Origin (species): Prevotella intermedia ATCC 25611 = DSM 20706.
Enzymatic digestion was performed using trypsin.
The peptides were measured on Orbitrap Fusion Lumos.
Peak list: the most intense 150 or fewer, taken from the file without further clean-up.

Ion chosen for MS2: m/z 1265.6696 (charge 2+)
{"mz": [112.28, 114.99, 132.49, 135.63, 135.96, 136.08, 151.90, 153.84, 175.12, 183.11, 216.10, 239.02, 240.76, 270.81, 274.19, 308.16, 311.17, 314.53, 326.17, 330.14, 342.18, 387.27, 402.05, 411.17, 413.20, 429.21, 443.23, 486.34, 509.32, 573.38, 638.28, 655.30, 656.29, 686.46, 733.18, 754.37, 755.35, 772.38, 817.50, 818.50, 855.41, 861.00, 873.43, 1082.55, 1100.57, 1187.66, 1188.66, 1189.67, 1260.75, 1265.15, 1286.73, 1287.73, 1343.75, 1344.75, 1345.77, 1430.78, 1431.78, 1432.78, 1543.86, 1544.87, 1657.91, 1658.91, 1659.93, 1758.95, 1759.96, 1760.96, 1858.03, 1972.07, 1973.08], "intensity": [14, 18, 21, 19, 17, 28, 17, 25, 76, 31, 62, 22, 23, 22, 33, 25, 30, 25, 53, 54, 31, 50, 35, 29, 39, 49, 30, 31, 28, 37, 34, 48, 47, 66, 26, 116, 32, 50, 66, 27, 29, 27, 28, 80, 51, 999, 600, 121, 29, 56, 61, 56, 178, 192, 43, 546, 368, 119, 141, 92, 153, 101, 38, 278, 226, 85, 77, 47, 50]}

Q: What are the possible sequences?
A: ETLSQNVTNISGVPSWMLSVLVR
Estimated probability: 0.99
Could also be: -

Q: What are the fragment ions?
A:
mz,ion
175.12,y1
216.10,internal SQ
274.19,y2
326.17,b3-H2O
330.14,internal SQN
342.18,internal QNV
387.27,y3
413.20,b4-H2O
429.21,internal SQNV
443.23,internal LSQN
486.34,y4
573.38,y5
655.30,b6-H2O
656.29,b6-NH3
686.46,y6
754.37,b7-H2O
755.35,b7-NH3
772.38,b7
817.50,y7
818.50,y7 isotope
855.41,b8-H2O
873.43,b8
1082.55,b10-H2O
1100.57,b10
1187.66,y10
1188.66,y10 isotope
1189.67,y10 2nd isotope
1286.73,y11
1287.73,y11 isotope
1343.75,y12
1344.75,y12 isotope
1345.77,y12 2nd isotope
1430.78,y13
1431.78,y13 isotope
1432.78,y13 2nd isotope
1543.86,y14
1544.87,y14 isotope
1657.91,y15
1658.91,y15 isotope
1758.95,y16
1759.96,y16 isotope
1760.96,y16 2nd isotope
1858.03,y17
1972.07,y18
1973.08,y18 isotope

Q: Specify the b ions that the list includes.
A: b7, b8 and b10.

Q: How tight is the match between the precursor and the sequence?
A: The computed m/z is 1265.6703; the error is therefore -0.6 ppm.